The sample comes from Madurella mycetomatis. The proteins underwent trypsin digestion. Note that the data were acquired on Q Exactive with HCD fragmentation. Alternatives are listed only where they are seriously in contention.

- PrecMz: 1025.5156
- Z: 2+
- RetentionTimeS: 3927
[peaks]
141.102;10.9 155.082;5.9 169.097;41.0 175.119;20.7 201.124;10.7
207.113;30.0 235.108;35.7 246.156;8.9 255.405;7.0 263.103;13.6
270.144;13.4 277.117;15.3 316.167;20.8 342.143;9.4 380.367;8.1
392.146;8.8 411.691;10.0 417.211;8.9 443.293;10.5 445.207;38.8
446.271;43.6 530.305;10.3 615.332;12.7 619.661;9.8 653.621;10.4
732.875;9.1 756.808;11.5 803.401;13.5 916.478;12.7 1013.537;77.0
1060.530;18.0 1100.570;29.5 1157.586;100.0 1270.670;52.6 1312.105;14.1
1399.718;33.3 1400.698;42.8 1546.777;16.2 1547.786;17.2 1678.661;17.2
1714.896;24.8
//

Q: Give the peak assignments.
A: 175.119 -> y1 | 246.156 -> y2 | 446.271 -> y4 | 803.401 -> y7 | 916.478 -> y8 | 1013.537 -> y9 | 1100.570 -> y10 | 1157.586 -> y11 | 1270.670 -> y12 | 1399.718 -> y13 | 1546.777 -> y14 | 235.108 -> b2 | 207.113 -> a2 | 141.102 -> internal PA-CO | 169.097 -> internal PA | 201.124 -> internal TV | 270.144 -> internal TPA | 277.117 -> internal FE | 316.167 -> internal PAF | 417.211 -> internal FTPA | 445.207 -> internal PAFE | 1547.786 -> y14 iso1

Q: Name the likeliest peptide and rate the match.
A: SFTPAFELGSPIQNDTVAR - 0.99

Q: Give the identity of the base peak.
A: m/z 1157.586 is assigned as y11, that is, the last 11 residues (GSPIQNDTVAR), charge 1+.

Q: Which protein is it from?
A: Dehydrogenase FUB6 (MMYC01_203768, A0A175W8T4), residues 64 to 82.

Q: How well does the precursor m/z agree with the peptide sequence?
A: The theoretical value, m/z 1025.5156, yields a relative error of 0.0 ppm.

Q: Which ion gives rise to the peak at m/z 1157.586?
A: For m/z 1157.586, the assignment is y11: the last 11 residues (GSPIQNDTVAR), charge 1+.